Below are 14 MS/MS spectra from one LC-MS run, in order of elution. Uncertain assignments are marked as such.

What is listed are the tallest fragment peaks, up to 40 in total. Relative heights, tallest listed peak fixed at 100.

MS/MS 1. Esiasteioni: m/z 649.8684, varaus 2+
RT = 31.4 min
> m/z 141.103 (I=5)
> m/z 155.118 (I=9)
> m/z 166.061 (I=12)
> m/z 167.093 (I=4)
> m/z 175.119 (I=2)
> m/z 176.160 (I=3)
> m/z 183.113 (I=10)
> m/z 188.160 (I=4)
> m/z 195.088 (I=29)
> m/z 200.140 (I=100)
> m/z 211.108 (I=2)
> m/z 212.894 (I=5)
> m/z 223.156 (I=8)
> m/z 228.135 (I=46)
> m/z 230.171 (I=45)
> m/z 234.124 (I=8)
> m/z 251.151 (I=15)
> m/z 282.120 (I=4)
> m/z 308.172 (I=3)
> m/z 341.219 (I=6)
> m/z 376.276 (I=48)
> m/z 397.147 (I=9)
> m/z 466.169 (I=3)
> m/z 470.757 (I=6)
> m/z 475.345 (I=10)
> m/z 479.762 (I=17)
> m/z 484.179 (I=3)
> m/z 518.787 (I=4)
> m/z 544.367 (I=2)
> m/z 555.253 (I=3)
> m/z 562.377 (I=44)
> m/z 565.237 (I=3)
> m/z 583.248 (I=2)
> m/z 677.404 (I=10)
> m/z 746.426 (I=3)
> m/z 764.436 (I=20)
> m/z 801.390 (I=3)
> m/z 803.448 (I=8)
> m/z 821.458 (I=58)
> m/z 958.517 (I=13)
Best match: NIIHGSDSVK(+229.16)
Estimated confidence: 0.99
Bonds covered: 8 of 9
Observed mass: 1297.722 Da
Fragment assignments:
167.09: internal HG-CO
195.09: internal HG
200.14: a2
211.11: b2-NH3
223.16: internal IH-CO
228.14: b2
230.17: cleaved tag
251.15: internal IH
282.12: internal HGS
308.17: internal IHG
341.22: b3
376.28: y1
397.15: internal HGSD
470.76: y7-H2O(2+)
475.35: y2
479.76: y7(2+)
544.37: y3-H2O
562.38: y3
677.40: y4
746.43: y5-H2O
764.44: y5
803.45: y6-H2O
821.46: y6
958.52: y7

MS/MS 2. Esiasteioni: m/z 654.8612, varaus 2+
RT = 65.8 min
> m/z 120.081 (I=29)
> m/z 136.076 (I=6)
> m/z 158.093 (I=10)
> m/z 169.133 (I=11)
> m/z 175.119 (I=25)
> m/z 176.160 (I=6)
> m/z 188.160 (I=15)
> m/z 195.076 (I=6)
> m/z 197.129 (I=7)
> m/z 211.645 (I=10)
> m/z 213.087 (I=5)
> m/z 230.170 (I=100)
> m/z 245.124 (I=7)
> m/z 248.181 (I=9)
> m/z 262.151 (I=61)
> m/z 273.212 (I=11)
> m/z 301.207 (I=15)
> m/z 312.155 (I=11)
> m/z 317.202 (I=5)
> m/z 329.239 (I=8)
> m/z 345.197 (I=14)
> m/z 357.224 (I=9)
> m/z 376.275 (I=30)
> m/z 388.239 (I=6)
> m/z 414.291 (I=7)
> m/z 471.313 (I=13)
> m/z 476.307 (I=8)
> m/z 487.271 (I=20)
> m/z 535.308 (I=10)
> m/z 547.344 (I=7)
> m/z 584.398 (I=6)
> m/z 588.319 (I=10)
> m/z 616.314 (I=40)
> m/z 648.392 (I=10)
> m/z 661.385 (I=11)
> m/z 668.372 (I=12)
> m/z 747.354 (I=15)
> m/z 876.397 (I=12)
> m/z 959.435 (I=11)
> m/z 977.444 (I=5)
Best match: (+229.16)-ALGLSNFN(+0.98)SR
Estimated confidence: 0.95
Bonds covered: 6 of 9
Observed mass: 1307.708 Da
Fragment assignments:
120.08: Imm-F
158.09: y1-NH3
175.12: y1
230.17: cleaved tag
245.12: y2-NH3
262.15: y2
273.21: a1
301.21: b1
414.29: b2
471.31: b3
584.40: b4

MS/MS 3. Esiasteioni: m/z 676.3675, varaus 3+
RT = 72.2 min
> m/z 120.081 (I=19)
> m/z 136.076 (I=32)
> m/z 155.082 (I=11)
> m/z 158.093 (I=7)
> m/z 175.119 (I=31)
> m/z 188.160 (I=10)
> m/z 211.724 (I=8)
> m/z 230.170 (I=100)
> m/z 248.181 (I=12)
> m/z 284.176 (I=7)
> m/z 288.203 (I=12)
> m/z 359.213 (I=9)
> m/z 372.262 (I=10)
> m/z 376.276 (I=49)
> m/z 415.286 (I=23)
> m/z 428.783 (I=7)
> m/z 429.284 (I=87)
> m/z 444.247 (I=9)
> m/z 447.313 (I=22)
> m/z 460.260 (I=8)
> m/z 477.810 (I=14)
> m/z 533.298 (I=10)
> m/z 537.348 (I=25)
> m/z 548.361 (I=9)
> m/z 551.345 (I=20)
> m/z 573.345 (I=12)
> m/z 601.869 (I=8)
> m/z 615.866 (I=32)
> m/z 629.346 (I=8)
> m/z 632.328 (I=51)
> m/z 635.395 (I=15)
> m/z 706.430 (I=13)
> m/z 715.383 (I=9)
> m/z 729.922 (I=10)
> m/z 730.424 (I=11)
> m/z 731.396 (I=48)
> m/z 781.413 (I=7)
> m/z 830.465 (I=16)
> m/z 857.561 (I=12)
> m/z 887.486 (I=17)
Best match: (+229.16)-MVGDVVGAQ(+0.98)AYASTAK(+229.16)
Estimated confidence: 0.80
Other possibilities: (+229.16)-MVGDVVGAQAYASTAK(+229.16) at M+1 (0.10)
Observed mass: 2026.081 Da
Fragment assignments (first sequence):
136.08: Imm-Y
230.17: cleaved tag
376.28: y1
447.31: y2
548.36: y3
632.33: b4
635.40: y4
706.43: y5
731.40: b5
830.47: b6
887.49: b7

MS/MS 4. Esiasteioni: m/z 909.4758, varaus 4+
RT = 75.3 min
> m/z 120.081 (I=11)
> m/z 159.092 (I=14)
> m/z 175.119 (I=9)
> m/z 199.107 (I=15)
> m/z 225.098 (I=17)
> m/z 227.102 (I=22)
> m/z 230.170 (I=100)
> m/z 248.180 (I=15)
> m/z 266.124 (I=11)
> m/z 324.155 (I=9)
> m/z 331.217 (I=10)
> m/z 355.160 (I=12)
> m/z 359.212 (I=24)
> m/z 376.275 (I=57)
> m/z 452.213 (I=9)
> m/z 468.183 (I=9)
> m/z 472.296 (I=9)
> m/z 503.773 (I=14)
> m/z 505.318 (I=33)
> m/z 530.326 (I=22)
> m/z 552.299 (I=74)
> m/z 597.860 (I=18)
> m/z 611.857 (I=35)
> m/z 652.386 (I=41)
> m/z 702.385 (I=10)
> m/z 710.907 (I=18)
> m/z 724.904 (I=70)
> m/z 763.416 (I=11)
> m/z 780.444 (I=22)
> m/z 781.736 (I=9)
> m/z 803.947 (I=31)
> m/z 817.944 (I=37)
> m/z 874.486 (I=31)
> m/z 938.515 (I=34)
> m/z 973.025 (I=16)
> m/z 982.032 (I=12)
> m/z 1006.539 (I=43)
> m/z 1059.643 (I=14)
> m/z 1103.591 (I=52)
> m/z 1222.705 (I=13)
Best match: (+229.16)-EITEK(+229.16)YPEWLQSHQDSTPPEQFEK(+229.16) at M+1
Estimated confidence: 0.98
Bonds covered: 17 of 23
Observed mass: 3633.874 Da (M+1 peak)
Fragment assignments:
120.08: Imm-F
159.09: Imm-W
199.11: internal TP
225.10: internal SH
227.10: internal PE
230.17: cleaved tag
266.12: internal HQ
324.16: internal PPE
331.22: a1
355.16: internal PEQ
359.21: b1
376.28: y1
452.21: internal PPEQ
468.18: internal SHQD
472.30: b2
503.77: y6(2+)
505.32: y2
530.33: b5(2+)
552.30: y7(2+)
611.86: b6(2+)
652.39: y3
702.39: b4
724.90: b8(2+)
763.42: y4-NH3
780.44: y4
781.74: b15(3+)
817.94: b9(2+)
874.49: b10(2+)
938.52: b11(2+)
973.03: b12-H2O(2+)
982.03: b12(2+)
1006.54: y6
1059.64: b5
1103.59: y7
1222.71: b6

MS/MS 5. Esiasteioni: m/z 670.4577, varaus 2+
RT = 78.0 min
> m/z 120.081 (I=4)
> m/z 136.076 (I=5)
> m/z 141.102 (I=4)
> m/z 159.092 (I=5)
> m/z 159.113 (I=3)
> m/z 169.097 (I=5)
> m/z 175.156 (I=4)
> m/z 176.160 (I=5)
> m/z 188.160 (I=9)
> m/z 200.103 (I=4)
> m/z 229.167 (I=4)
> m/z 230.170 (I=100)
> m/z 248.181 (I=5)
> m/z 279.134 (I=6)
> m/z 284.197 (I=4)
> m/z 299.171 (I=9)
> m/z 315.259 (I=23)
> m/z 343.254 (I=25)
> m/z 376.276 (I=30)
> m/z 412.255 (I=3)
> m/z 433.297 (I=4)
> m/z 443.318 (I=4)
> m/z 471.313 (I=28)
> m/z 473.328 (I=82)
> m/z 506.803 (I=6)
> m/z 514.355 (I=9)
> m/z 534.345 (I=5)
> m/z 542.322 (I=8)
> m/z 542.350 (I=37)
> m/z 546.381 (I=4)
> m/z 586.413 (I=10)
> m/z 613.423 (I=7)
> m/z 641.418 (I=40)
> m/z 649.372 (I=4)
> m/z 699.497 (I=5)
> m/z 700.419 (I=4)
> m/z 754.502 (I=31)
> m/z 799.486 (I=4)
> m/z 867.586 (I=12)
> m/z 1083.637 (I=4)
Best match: (+229.16)-IQAVLLPK(+229.16)
Estimated confidence: 0.99
Bonds covered: 7 of 7
Observed mass: 1338.901 Da
Specificity: one end was not made by the enzyme
Fragment assignments:
200.10: internal QA
230.17: cleaved tag
284.20: internal AVL
299.17: internal QAV
315.26: a1
343.25: b1
376.28: y1
412.26: internal QAVL
443.32: a2
471.31: b2
473.33: y2
514.36: a3
542.35: b3
586.41: y3
613.42: a4
641.42: b4
699.50: y4
754.50: b5
867.59: b6

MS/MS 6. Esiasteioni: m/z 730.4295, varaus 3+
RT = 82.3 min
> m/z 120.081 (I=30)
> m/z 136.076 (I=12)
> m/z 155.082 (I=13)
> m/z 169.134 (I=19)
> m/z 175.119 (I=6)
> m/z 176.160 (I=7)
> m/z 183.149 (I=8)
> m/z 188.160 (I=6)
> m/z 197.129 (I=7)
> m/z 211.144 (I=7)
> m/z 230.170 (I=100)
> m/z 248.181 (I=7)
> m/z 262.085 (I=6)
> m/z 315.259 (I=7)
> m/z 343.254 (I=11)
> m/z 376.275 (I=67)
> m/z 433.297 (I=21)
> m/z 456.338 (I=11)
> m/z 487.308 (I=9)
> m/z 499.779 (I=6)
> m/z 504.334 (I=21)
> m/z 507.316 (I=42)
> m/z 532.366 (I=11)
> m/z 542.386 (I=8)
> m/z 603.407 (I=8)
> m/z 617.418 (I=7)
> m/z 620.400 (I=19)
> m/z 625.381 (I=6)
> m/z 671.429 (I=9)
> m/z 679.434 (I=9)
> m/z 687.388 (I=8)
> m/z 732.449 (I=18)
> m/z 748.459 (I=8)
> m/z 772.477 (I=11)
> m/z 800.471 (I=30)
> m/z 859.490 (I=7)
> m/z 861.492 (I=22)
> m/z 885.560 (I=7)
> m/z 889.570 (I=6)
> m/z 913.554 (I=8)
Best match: IAK(+229.16)EEIFGPVQQIMK(+229.16)
Estimated confidence: 0.99
Bonds covered: 8 of 14
Observed mass: 2188.267 Da
Fragment assignments:
120.08: Imm-F
230.17: cleaved tag
376.28: y1
507.32: y2
542.39: b3
620.40: y3
671.43: b4
687.39: internal AK(+229.16)EE
748.46: y4
772.48: a5
800.47: b5
859.49: y5-NH3
885.56: a6
913.55: b6

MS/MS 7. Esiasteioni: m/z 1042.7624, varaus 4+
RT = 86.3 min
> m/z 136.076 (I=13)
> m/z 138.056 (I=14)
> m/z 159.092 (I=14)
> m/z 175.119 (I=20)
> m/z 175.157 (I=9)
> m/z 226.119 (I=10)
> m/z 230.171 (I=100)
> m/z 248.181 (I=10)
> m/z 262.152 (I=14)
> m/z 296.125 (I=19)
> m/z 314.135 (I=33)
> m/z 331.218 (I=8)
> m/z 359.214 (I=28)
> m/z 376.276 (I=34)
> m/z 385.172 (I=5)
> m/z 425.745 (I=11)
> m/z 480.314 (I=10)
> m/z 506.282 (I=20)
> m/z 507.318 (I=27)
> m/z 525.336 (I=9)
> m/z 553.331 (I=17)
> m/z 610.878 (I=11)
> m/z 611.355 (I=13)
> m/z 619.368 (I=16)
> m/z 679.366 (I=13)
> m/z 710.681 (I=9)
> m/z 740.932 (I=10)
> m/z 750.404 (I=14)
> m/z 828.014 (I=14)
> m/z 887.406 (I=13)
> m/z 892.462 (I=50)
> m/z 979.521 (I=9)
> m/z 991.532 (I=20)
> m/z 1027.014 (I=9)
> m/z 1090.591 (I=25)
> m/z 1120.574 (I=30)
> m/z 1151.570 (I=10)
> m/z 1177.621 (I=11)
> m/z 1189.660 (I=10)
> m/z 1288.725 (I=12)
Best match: (+229.16)-EFITGDVEPTDAESAWHSENEEEDK(+229.16)LAGDMK(+229.16) at M+1
Estimated confidence: 0.90
Bonds covered: 12 of 30
Observed mass: 4167.020 Da (M+1 peak)
Fragment assignments:
159.09: Imm-W
230.17: cleaved tag
296.13: internal PTD-H2O
314.14: internal PTD
331.22: a1
359.21: b1
376.28: y1
385.17: internal PTDA
506.28: b2
507.32: y2
610.88: y7(2+)
619.37: b3
679.37: y4
750.40: y5
892.46: b6
991.53: b7
1027.01: y14(2+)
1120.57: b8

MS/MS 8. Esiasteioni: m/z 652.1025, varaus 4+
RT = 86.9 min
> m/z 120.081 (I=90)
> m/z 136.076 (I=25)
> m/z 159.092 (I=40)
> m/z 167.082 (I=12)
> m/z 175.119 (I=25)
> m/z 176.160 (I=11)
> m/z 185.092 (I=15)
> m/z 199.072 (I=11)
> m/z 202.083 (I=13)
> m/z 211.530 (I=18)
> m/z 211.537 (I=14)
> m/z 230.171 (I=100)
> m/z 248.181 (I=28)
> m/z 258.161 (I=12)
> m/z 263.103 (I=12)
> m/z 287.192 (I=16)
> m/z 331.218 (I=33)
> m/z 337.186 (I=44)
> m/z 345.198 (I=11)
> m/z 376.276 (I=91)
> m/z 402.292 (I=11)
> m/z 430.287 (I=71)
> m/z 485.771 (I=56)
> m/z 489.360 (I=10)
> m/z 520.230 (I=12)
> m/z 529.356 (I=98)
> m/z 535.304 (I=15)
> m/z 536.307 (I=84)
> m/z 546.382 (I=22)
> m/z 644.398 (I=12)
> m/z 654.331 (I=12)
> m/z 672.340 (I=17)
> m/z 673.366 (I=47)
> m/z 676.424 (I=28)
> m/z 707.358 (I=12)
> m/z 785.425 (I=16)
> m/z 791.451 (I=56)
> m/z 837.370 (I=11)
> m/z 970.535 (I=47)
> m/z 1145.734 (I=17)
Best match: (+229.16)-TVVFDTGSSNLWVPSIHC(+57.02)K(+229.16)
Estimated confidence: 0.99
Bonds covered: 11 of 18
Observed mass: 2604.381 Da
Specificity: one end was not made by the enzyme
Fragment assignments:
120.08: Imm-F
159.09: Imm-W
167.08: internal PS-H2O
185.09: internal PS
202.08: internal SN
230.17: cleaved tag
263.10: internal FD
331.22: b1
337.19: y3(2+)
376.28: y1
402.29: a2
430.29: b2
485.77: y6(2+)
529.36: b3
535.30: y7(2+)
536.31: y2
673.37: y3
676.42: b4
785.43: y11(2+)
791.45: b5
970.54: y6

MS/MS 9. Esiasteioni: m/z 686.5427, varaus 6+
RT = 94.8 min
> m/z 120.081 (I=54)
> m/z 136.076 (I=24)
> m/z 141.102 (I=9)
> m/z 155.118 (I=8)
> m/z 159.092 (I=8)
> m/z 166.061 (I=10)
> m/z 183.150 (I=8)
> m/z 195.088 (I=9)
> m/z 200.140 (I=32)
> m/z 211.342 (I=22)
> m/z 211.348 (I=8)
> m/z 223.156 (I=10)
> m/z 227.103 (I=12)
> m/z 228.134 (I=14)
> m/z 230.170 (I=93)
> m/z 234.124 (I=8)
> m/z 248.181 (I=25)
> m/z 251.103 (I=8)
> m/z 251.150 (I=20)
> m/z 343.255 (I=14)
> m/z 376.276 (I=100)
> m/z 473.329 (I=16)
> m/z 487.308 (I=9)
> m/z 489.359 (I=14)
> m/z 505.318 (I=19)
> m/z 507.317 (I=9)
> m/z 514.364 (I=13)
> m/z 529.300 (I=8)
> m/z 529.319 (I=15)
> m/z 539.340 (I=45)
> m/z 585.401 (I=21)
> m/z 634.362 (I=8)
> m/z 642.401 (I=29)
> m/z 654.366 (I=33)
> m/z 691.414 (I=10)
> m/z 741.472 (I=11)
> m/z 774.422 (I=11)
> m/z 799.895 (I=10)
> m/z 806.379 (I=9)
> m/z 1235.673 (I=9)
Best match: NIIHGSDSVESAEK(+229.16)EIHLWFK(+229.16)PEELIDYK(+229.16)
Estimated confidence: 0.60
Other possibilities: something else (0.40)
Observed mass: 4113.213 Da
Fragment assignments:
120.08: Imm-F
136.08: Imm-Y
159.09: Imm-W
195.09: internal HG
200.14: a2
223.16: internal IH-CO
227.10: internal PE
228.13: b2
230.17: cleaved tag
251.15: internal IH
376.28: y1
487.31: internal EK(+229.16)
539.34: y2
654.37: y3
691.41: internal WFK(+229.16)
806.38: b8-H2O
1235.67: y8

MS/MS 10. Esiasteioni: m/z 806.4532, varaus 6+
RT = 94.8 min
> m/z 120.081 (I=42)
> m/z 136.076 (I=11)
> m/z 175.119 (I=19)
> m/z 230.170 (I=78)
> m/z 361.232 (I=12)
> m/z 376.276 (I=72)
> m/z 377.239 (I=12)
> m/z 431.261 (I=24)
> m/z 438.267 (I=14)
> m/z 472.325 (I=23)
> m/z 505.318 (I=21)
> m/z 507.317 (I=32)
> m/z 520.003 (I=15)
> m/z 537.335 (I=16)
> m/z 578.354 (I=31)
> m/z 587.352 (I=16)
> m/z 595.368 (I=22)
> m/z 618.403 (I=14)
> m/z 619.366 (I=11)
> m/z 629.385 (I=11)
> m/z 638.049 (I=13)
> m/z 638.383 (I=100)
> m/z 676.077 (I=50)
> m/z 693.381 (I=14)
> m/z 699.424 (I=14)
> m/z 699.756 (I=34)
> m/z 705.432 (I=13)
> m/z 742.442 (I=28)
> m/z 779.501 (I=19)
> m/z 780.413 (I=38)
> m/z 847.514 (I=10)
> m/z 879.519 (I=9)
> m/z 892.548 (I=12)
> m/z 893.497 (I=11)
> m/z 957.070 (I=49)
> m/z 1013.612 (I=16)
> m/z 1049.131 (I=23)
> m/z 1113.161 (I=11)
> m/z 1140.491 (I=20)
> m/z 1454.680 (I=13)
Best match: (+229.16)-K(+229.16)QSK(+229.16)PVTTP(+15.99)EEIAQVATISANGDK(+229.16)DIGNIISDAMK(+229.16) at M+2
Estimated confidence: 0.40
Other possibilities: (+229.16)-K(+229.16)QSK(+229.16)PVTTPEEIAQVATISAN(+0.98)GDK(+229.16)DIGNIISDAM(+15.99)K(+229.16) at M+1 (0.15); something else (0.45)
Observed mass: 4832.676 Da (M+2 peak)
Fragment assignments (first sequence):
230.17: cleaved tag
376.28: y1
507.32: y2
520.00: b8(3+)
578.35: y3
693.38: y4
779.50: b8(2+)
780.41: y5
893.50: y6

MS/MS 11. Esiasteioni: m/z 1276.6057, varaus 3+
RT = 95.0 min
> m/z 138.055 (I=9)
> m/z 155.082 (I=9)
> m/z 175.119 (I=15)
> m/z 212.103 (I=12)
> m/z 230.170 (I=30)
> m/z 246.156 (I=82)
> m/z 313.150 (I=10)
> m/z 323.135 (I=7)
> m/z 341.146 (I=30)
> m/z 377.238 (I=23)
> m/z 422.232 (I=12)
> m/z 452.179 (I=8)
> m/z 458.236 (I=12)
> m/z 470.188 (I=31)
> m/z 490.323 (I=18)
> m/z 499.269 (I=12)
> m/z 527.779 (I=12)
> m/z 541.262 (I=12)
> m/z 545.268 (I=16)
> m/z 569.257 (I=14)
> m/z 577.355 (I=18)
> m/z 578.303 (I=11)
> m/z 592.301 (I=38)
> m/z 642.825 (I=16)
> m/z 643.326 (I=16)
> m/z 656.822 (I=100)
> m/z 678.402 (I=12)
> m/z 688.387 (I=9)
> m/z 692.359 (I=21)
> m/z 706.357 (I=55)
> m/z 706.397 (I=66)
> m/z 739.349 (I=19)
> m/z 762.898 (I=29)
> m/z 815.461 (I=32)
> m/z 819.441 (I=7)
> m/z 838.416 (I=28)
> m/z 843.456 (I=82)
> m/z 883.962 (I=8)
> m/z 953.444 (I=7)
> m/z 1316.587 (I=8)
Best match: (+229.16)-FLSEHPGGEEVLLEQAGADATESFEDVGHSPDAR at M+2
Estimated confidence: 0.90
Other possibilities: (+229.16)-FLSEHPGGEEVLLEQ(+0.98)AGADATESFEDVGHSPDAR at M+1 (0.05)
Bonds covered: 21 of 33
Observed mass: 3826.795 Da (M+2 peak)
Fragment assignments (first sequence):
155.08: internal PG
175.12: y1
212.10: internal PGG
230.17: cleaved tag
246.16: y2
341.15: internal PGGE
377.24: b1
422.23: b5(2+)
458.24: y4
470.19: internal PGGEE
490.32: b2
499.27: b7(2+)
527.78: b8(2+)
545.27: y5
569.26: internal PGGEEV
577.36: b3
592.30: b9(2+)
656.82: b10(2+)
678.40: a4
688.39: b4-H2O
706.36: b11(2+)
706.40: b4
739.35: y7
762.90: b12(2+)
815.46: a5
819.44: b13(2+)
838.42: y8
843.46: b5
883.96: b14(2+)
953.44: y9
1316.59: y12

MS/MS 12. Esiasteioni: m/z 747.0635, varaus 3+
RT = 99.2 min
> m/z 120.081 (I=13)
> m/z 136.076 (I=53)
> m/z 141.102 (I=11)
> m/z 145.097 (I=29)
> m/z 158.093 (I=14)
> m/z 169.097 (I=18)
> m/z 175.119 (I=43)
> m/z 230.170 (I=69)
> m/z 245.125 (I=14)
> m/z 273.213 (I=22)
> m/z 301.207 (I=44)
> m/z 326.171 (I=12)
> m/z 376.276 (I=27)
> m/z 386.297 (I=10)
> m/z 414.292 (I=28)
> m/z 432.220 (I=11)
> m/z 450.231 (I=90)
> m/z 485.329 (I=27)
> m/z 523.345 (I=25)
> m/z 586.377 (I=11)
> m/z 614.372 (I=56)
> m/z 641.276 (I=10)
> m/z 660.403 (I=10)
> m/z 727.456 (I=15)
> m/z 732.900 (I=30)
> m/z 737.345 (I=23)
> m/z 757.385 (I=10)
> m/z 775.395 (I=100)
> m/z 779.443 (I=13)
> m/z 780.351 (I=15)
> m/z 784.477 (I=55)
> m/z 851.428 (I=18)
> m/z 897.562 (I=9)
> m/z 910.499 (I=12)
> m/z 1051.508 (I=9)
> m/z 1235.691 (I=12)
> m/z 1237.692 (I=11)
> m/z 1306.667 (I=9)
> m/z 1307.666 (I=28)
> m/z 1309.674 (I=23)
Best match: (+229.16)-AIAELGIYPAVDPLDSTSR with a sodium ion in place of a proton (+21.982 Da); the site is not settled
Estimated confidence: 0.90
Observed mass: 2238.169 Da
Fragment assignments:
136.08: Imm-Y
141.10: internal PA-CO
158.09: y1-NH3
169.10: internal PA
175.12: y1
230.17: cleaved tag
245.13: y2-NH3
273.21: a1
301.21: b1
326.17: internal PLD
386.30: a2
414.29: b2
432.22: y4-H2O
450.23: y4
485.33: b3
586.38: a4
614.37: b4
727.46: b5
757.39: y7-H2O
775.40: y7
784.48: b6
897.56: b7

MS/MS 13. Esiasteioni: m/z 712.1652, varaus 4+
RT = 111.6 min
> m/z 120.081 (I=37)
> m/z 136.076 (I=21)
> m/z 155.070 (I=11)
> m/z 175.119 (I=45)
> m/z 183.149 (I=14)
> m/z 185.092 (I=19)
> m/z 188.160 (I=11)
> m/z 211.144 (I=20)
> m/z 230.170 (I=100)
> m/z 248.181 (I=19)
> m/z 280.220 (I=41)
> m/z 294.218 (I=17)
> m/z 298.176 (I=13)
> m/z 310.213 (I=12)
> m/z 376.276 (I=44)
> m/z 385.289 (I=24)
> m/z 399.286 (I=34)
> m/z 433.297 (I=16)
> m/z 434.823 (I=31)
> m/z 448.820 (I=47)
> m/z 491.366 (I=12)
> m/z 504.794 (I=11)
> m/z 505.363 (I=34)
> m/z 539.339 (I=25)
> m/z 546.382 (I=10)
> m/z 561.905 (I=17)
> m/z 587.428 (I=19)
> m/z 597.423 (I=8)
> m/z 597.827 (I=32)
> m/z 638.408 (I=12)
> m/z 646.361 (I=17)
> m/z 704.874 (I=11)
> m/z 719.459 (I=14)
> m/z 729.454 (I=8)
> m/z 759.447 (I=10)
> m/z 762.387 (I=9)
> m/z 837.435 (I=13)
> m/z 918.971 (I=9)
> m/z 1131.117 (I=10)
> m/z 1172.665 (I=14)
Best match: (+229.16)-K(+229.16)PLVIIAEDVDGEALSTLVLNR with a sodium ion in place of a proton (+21.982 Da) (unlocalised)
Estimated confidence: 0.40
Other possibilities: something else (0.60)
Observed mass: 2844.632 Da
Fragment assignments:
175.12: y1
230.17: cleaved tag
294.22: b1(2+)
310.21: internal PLV
399.29: b3(2+)
448.82: b4(2+)
505.36: b5(2+)
561.91: b6(2+)
587.43: b1
597.42: b7(2+)
597.83: y11(2+)
704.87: y13(2+)
719.46: b9(2+)
762.39: y14(2+)
918.97: y17(2+)

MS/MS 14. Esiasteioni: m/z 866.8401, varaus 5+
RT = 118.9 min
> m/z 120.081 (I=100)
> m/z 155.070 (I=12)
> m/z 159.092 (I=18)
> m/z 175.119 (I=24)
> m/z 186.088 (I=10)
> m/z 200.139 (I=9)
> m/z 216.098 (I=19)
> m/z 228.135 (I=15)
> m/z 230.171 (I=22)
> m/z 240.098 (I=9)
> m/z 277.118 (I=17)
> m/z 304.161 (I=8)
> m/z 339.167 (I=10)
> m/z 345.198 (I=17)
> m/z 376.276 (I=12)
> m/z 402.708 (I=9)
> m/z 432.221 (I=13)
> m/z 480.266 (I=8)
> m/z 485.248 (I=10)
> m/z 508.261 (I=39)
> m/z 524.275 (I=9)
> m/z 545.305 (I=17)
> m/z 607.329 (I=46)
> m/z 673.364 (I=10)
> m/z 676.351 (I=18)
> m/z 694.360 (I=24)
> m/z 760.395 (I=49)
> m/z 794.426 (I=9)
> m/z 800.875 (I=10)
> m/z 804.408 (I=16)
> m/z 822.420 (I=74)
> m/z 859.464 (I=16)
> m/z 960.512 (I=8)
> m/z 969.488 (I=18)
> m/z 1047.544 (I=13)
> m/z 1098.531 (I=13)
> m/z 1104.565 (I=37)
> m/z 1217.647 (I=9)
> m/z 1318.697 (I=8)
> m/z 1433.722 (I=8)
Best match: (+229.16)-DYVSQFESSSLGQQLNLNLLENWDTLGSTVSQLQER at M+2
Estimated confidence: 0.85
Other possibilities: something else (0.15)
Bonds covered: 20 of 35
Observed mass: 4329.164 Da (M+2 peak)
Fragment assignments:
120.08: Imm-F
159.09: Imm-W
175.12: y1
186.09: internal GQ
200.14: internal LN-CO
216.10: internal SQ
228.14: internal LN
230.17: cleaved tag
277.12: internal FE
304.16: y2
345.20: b1
432.22: y3
480.27: a2
508.26: b2
524.28: y9(2+)
545.31: y4
607.33: b3
673.36: y5
676.35: b4-H2O
694.36: b4
760.40: y6
794.43: a5
804.41: b5-H2O
822.42: b5
859.46: y7
960.51: y8
969.49: b6
1047.54: y9
1098.53: b7
1104.57: y10
1217.65: y11
1318.70: y12
1433.72: y13

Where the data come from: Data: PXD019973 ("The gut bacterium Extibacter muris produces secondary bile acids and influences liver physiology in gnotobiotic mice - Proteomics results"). The sample was prepared from Mus musculus. Mice were colonized from birth with the minimal microbiota Oligo-MM with or without Extibacter muris and fed a low-fat or high-fat diet for eight weeks. Liver proteomes were measured by TMT-labelled untargeted proteomics to assess the effect of E. muris colonization. Liver lysed in urea/CHAPS buffer, desalted, TMT-10-plex labelled; nano-UPLC (C18, 150 min gradient) on Q Exactive HF; search against mouse UniProt in ProteomeDiscoverer 2.2. Recorded for this sample: material: liver. Enzyme used for proteolysis: trypsin. Data acquired on Q Exactive HF.